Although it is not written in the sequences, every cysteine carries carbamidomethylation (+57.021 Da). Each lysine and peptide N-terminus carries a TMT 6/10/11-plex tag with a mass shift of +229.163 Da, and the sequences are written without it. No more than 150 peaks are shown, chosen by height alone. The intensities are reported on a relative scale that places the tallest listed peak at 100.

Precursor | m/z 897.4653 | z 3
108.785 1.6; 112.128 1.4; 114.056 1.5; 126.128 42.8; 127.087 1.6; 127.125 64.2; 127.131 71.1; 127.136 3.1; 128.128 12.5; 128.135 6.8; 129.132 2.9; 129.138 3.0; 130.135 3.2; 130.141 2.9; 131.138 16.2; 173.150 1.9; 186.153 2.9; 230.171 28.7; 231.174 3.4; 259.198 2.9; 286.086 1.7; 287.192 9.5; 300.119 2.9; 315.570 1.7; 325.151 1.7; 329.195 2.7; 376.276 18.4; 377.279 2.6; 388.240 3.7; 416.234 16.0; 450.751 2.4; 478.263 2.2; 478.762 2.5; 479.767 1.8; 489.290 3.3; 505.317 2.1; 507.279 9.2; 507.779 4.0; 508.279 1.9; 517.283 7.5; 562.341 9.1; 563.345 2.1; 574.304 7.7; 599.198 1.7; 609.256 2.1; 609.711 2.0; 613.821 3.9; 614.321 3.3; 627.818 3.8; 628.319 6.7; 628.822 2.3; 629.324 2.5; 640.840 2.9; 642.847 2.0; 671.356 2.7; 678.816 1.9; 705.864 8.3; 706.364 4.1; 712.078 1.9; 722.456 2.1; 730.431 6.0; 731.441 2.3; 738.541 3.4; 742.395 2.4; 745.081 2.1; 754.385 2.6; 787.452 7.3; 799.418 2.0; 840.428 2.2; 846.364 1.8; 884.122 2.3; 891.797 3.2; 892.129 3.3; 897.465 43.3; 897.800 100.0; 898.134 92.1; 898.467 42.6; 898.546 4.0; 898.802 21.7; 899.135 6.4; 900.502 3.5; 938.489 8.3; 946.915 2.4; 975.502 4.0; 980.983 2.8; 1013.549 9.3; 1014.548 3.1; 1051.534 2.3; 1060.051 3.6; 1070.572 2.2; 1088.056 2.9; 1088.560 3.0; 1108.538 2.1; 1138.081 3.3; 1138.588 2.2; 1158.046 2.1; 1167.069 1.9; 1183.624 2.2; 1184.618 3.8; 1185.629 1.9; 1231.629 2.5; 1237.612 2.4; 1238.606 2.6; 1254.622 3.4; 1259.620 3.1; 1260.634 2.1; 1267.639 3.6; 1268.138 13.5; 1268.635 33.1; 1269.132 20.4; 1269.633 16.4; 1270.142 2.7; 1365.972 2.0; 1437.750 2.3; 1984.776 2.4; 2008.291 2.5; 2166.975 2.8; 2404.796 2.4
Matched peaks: precursor^3 M+1 897.800, precursor^3 M+2 898.134, reporter ion 127.131, reporter ion 127.125, precursor^3 897.465, reporter ion 126.128, precursor^3 M+3 898.467, cleaved tag 230.171, y1 376.276, reporter ion 131.138, b2 416.234, reporter ion 128.128, b1 287.192, y8 1013.549, y8^2 507.279, y3 562.341, b8-NH3 938.489, b13^2 705.864, b4 574.304, b3 517.283, y6 787.452, reporter ion 128.135, y5 730.431, b13^2 M+1 706.364, y8^2 M+1 507.779, b11^2 627.818, a2 388.240, y7 900.502, cleaved tag M+1 231.174, b11 1254.622, a3 489.290, precursor-NH3^3 M+1 892.129, y22^2 1138.081, reporter ion 130.135, precursor-NH3^3 891.797, reporter ion 127.136, y8 M+1 1014.548, reporter ion 129.138, reporter ion 130.141, reporter ion 129.132, y11^2 640.840, a1 259.198, int(P(ox)GE) 300.119, b19^2 980.983, b5 671.356, b14^2 754.385, y1 M+1 377.279, b11-NH3 M+1 1238.606, b8^2 M+1 478.762, y7^2 450.751, b6 742.395, b11-NH3 1237.612, y5 M+1 731.441, b9-NH3 1051.534, b8^2 478.263, y10 1183.624, y22^2 M+1 1138.588, y9 1070.572, y3 M+1 563.345, y2 505.317, b7 799.418, y8^2 M+2 508.279, int(GPP(ox)G) 325.151
Likeliest peptide: GETGPAGRP(ox)GEVGPP(ox)GP(ox)P(ox)GPAGEK - leaning
Neutral mass: 2689.374 Da

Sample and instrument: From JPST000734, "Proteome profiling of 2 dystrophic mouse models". The sample was obtained from Mus musculus. The sample: strain: C57BL/6 background; material: tibialis anterior muscle; health: mixed: healthy and Duchenne muscular dystrophy models; time: 16 weeks of age; multiplexed genotypes: wild type, mdx, mdx52 (3 mice each); fraction: IEF fraction 67. For digestion, trypsin was used. MS instrument: Q Exactive | fragmentation: HCD.